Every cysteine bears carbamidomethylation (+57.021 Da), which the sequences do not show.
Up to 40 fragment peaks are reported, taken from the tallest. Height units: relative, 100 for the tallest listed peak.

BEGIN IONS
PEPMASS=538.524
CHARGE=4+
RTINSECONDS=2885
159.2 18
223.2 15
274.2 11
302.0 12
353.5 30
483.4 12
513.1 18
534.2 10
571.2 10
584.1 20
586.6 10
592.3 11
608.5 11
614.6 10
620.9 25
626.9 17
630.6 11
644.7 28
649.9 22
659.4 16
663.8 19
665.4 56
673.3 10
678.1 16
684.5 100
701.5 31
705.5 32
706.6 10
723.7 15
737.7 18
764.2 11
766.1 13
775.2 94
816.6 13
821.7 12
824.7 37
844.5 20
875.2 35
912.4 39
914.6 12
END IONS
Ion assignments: 159.2 is b(2) | 223.2 is y(2) | 274.2 is b(3) | 353.5 is y(7)^2 | 534.2 is prec-18^4 | 584.1 is y(16)^3 | 608.5 is y(6) | 626.9 is y(17)^3 | 665.4 is y(18)^3 | 684.5 is y(19)^3 | 701.5 is y(13)^2 | 705.5 is y(7) | 706.6 is y(7) M+1 | 775.2 is y(14)^2 | 824.7 is y(15)^2 | 875.2 is y(16)^2
Assignment: TGDETVFDRPKEAPAKSVFG
Est. probability: 0.99
PTMs: none | Formula: C95H147N25O32 | Matched intensity: 58% | Bond coverage: 10 of 19 | Organism: Pogona vitticeps | Observed mass: 2150.067 Da

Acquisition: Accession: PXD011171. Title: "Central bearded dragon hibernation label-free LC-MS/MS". Origin (species): Pogona vitticeps. Digestion was done with trypsin. Measured on Orbitrap Fusion Lumos. Fragment masses are of low resolution, good to about 0.5 m/z.